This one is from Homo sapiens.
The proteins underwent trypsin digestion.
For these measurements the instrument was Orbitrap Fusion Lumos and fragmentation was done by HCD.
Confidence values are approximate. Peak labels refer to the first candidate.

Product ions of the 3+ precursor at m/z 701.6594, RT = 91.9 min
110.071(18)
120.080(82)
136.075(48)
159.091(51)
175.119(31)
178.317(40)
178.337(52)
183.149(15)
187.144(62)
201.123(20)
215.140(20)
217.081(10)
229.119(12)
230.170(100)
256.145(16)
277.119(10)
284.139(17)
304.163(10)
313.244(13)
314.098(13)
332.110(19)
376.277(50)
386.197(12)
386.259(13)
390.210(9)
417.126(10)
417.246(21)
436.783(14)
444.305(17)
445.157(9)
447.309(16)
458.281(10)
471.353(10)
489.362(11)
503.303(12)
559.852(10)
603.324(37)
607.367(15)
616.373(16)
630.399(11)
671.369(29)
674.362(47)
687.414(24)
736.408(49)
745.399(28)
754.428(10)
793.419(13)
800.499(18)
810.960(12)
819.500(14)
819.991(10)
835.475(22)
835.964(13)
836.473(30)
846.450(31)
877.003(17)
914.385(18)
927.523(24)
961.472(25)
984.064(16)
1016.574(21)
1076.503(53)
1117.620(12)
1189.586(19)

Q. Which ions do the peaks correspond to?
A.
ion	m/z
y1	175.119
y2	304.163
y3	417.246
y4	603.324
y5	674.362
y6	745.399
y7	846.450
y8	961.472
y9	1076.503
y10	1189.586
b2	215.140
b8	914.385
a2	187.144
DDT-H2O internal	314.098
DDT internal	332.110
GEDD internal	417.126
imm W	159.091

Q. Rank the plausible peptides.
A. TLGEDDPWLDDTAAWIER (prob. 0.99)

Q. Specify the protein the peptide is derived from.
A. U4/U6.U5 tri-snRNP-associated protein 1 (SART1, O43290), residues 189 to 206.

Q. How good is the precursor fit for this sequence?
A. Calculated m/z: 701.6604; error: -1.4 ppm.

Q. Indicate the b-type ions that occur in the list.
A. b2 and b8.